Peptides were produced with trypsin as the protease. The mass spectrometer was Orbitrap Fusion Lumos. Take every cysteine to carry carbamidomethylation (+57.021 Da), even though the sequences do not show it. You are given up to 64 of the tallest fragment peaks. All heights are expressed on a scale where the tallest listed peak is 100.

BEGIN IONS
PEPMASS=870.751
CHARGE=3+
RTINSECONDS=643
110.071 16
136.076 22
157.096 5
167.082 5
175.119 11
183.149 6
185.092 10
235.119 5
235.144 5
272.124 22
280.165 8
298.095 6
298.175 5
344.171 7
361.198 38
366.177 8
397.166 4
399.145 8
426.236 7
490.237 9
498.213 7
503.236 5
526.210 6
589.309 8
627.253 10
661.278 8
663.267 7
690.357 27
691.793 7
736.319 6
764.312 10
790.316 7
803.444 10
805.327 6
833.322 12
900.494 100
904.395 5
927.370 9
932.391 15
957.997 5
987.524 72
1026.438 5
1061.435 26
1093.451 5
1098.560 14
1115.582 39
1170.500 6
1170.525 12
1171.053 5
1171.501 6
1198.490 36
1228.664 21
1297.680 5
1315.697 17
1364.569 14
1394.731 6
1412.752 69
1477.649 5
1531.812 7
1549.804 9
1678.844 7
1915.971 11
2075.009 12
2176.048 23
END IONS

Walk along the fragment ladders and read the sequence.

The neutral mass of the precursor (m/z 870.751, 3+) is 2609.231 Da.

y ions, from the C-terminus, starting at water plus a proton (19.018):
y1 175.119: +156.101 = R
y2 361.198: +186.079 = W
y3 490.237: +129.039 = E
y4 589.309: +99.072 = V
y5 690.357: +101.048 = T
y6 803.444: +113.087 = L/I
y7 900.494: +97.050 = P
y8 987.524: +87.030 = S
y9 1115.582: +128.058 = Q
y10 1228.664: +113.082 = L/I
y11 1315.697: +87.033 = S
y12 1412.752: +97.055 = P
y13 1549.804: +137.052 = H
y14 1678.844: +129.040 = E
y? 2075.009: +396.165 = a gap that this step does not resolve
y? 2176.048: +101.039 = T
MH+ minus the last y ion: 434.19 = a gap that this step does not resolve

The b ions, taken from the N-terminus, build up from a proton (1.007):
b? 272.124: +271.117 = a gap consistent with D + R
b? 833.322: +561.198 = a gap that this step does not resolve
b? 932.391: +99.069 = V
b? 1061.435: +129.044 = E
b? 1198.490: +137.055 = H

Across the two ladders, b 272.124 to the complement of y 2176.048: 163.07 = Y
Across the two ladders, b 833.322 to the complement of y 2075.009: 297.09 = a gap consistent with C(+57.02) + H

That gives {271.117}YT{297.09}VEHPSLQSPLTVEWR; these steps do not settle the rest. Mass does not tell L from I, so L stands for either.

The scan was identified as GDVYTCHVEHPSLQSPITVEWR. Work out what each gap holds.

GDV accounts for the 271.117 gap (calc. 271.117).
C(cam)H accounts for the 297.09 gap (calc. 297.090).
Total: 2609.233 Da calculated, 2609.231 Da from the precursor.

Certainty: confident
Ion assignments:
y7	900.49
y8	987.52
y12	1412.75
y9	1115.58
y2	361.20
b10	1198.49
y5	690.36
b9	1061.44
y18	2176.05
b3	272.12
imm(Y)	136.08
y10	1228.66
y11	1315.70
imm(H)	110.07
b8	932.39
y9-NH3	1098.56
b12-H2O	1364.57
b7	833.32
y17	2075.01
y1	175.12
y6	803.44
PS internal	185.09
y3	490.24
y13	1549.80
TCH internal	399.15
y4	589.31
HVE internal	366.18
PSL-H2O internal	280.17
b12++	691.79
TCHV internal	498.21
y13-H2O	1531.81
y14	1678.84
y2-NH3	344.17
PSLQ internal	426.24
a7	805.33
a10 isotope	1171.50
CH internal	298.10
y12-H2O	1394.73
CHVE internal	526.21
a10	1170.50
a8	904.40
b13-H2O	1477.65
PS-CO internal	157.10
HP internal	235.12
y16++	958.00
PS-H2O internal	167.08
HVEH internal	503.24
PSL internal	298.18
y11-H2O	1297.68
CHV internal	397.17